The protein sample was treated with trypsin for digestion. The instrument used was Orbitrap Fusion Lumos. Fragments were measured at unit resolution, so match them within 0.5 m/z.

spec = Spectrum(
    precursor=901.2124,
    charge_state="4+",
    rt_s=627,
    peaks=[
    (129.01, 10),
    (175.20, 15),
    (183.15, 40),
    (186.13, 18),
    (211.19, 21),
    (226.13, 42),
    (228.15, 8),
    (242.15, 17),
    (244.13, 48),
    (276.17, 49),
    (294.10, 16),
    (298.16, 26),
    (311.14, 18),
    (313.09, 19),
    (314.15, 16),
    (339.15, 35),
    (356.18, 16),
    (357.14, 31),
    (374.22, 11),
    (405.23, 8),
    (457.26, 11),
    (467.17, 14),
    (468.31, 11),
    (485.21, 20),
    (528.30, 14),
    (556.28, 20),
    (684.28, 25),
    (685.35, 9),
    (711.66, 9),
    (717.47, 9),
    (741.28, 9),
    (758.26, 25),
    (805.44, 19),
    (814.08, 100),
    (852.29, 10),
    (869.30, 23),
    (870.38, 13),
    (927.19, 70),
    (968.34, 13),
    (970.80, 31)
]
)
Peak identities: 175.20 -> y_1 +R; 276.17 -> y_2 +T; 405.23 -> y_3 +E; 814.08 -> y_13 2+; 927.19 -> y_15 2+ +PE; 970.80 -> y_16 2+ +S; 717.47 -> y_18 3+ +PI; 244.13 -> b_2 +EN; 357.14 -> b_3 +L; 485.21 -> b_4 +Q; 226.13 -> b_2-H2O; 339.15 -> b_3-H2O; 467.17 -> b_4-H2O; 457.26 -> a_4
Best hit: ENLQPQSSGVQGQVPISPEPLQRPEMLKEETR, probability 90%
Modifications: none; Chemical formula: C153H253N45O53S; Calculated mass: 3600.8206 Da; Mass error: -0.0 ppm; Share of listed intensity explained: 53%; Backbone bonds with an ion: 10 of 31; Neutral mass: 3600.820 Da; Stretches of unproven order: E1-N2, P5-V14, P15-I16, P18-E19, P20-E29